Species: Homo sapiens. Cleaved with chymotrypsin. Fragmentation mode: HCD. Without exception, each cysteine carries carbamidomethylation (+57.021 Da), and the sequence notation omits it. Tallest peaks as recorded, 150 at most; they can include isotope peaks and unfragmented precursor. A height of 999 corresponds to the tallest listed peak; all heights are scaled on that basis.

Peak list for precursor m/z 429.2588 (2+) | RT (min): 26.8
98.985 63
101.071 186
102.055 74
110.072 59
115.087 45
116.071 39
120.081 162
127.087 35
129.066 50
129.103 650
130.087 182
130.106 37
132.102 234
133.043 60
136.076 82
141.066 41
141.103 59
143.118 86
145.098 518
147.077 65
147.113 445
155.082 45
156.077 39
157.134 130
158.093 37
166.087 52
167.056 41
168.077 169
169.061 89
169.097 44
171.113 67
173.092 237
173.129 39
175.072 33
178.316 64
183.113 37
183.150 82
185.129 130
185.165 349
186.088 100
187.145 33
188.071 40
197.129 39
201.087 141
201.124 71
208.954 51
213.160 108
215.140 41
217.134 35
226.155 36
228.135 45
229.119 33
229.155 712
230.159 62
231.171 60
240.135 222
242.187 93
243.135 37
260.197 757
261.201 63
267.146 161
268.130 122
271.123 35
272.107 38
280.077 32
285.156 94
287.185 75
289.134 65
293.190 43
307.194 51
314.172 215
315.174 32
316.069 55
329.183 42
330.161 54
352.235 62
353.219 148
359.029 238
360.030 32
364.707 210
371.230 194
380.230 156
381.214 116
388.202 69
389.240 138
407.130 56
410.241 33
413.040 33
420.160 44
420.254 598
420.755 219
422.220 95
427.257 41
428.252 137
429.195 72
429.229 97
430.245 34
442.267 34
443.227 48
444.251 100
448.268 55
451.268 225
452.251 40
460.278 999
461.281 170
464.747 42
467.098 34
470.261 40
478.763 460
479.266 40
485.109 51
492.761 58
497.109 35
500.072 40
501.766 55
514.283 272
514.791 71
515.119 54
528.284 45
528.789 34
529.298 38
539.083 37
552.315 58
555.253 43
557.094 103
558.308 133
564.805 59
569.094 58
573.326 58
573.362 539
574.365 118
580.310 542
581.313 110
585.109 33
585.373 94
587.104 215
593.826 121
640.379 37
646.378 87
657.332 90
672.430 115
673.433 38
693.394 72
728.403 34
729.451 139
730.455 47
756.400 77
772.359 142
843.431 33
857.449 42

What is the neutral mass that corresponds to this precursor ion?
Using (m/z − 1.00728) × 2, the mass is 856.503 Da.

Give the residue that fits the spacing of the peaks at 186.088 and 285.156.
The gap is 99.068, which matches valine (V), residue mass 99.068.

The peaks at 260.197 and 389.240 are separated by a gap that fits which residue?
Gap of 129.043 observed, consistent with residue mass 129.043 for glutamate (E).

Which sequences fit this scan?
QGVIAELK
How sure: high, 99%

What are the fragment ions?
101.071 a1, 102.055 E immonium, 129.103 y1-H2O, 130.087 y1-NH3, 130.106 y1-H2O M+1, 147.113 y1, 157.134 int(IA-CO), 158.093 a2, 168.077 b2-H2O, 169.061 b2-NH3, 173.092 int(AE-CO), 185.129 int(IA), 185.165 int(VI-CO), 186.088 b2, 201.087 int(AE), 213.160 int(VI), 215.140 int(EL-CO), 242.187 y2-H2O, 243.135 int(EL), 260.197 y2, 261.201 y2 M+1, 267.146 b3-H2O, 268.130 b3-NH3, 285.156 b3, 287.185 y5^2, 314.172 int(IAE), 315.174 int(IAE) M+1, 371.230 y3-H2O, 380.230 b4-H2O, 381.214 b4-NH3, 389.240 y3, 420.254 precursor-H2O^2, 420.755 precursor-H2O^2 M+1, 427.257 int(IAEL), 442.267 y4-H2O, 451.268 b5-H2O, 452.251 b5-NH3, 460.278 y4, 461.281 y4 M+1, 573.362 y5, 574.365 y5 M+1, 580.310 b6-H2O, 581.313 b6-H2O M+1, 672.430 y6, 673.433 y6 M+1, 693.394 b7-H2O, 729.451 y7, 730.455 y7 M+1

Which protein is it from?
Collagen alpha-1(XVIII) chain (COL18A1, P39060), residues 632 to 639.

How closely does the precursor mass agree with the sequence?
Calculated m/z 429.2582 implies an error of +1.4 ppm.

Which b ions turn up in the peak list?
b2 and b3.